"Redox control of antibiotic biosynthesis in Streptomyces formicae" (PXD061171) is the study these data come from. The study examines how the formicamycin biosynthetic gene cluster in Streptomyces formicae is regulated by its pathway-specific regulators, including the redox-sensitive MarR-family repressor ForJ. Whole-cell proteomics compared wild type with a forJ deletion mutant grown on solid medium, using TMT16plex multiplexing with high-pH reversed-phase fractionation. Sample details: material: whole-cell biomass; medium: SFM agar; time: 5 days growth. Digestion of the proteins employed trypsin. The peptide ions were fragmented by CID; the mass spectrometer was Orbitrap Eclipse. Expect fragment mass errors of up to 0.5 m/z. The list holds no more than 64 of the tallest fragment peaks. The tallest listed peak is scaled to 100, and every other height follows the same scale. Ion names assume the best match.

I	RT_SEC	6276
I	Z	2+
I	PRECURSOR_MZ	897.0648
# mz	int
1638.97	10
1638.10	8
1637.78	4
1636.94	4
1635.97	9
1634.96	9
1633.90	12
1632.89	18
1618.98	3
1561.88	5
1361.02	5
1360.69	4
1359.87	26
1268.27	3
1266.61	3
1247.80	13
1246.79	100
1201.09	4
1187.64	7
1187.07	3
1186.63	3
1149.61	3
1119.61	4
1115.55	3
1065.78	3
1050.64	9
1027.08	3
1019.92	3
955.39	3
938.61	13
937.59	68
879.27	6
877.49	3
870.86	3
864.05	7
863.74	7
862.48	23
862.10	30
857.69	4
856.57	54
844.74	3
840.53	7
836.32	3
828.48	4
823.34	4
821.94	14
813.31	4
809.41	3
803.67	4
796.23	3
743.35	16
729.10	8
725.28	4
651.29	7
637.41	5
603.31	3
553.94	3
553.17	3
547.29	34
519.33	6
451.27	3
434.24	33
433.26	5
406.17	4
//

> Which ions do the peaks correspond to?
y8 at 840.53, y9 +P at 937.59, y12 +PVI at 1246.79, y13 +L at 1359.87, b1 +[TMTpro]-E at 434.24, b2 +L at 547.29, b5 +PVI at 856.57, b13 at 1618.98, a1 at 406.17, a2 at 519.33, a5 at 828.48, b4 or y7 at 743.35, y10 or b7 at 1050.64, b5 isotope at 857.69, y9 isotope at 938.61, y12 isotope at 1247.80, y13 isotope at 1360.69

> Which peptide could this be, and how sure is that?
#1 [TMTpro]-ELPVIPPVLSGLVR	near certain

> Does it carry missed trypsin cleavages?
No, none.